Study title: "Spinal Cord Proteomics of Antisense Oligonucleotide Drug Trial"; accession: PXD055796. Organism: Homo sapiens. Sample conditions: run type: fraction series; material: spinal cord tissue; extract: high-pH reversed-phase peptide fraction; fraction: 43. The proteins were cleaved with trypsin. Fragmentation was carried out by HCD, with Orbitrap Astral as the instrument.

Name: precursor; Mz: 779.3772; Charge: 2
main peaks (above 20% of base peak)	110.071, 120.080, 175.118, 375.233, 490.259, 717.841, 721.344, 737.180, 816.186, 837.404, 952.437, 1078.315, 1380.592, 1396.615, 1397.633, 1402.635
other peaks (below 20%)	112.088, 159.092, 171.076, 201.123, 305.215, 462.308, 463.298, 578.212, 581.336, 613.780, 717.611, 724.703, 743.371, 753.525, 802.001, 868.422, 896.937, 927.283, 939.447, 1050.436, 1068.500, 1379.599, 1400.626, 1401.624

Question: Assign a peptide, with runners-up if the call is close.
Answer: {"[TMTpro]-WN[Deamidated]DFAEDSLR": "high"}

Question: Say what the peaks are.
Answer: 375.233 y3, 175.118 y1, 837.404 y7, 120.080 F immonium, 721.344 b3, 952.437 y8, 490.259 y4, 868.422 b4, 463.298 a1, 939.447 b5, 305.215 tag ion, 1050.436 y9-NH3, 1068.500 b6, 201.123 int SL, 112.088 R-NH3 immonium, 159.092 W immonium

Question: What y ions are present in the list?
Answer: y1, y3, y4, y7 and y8.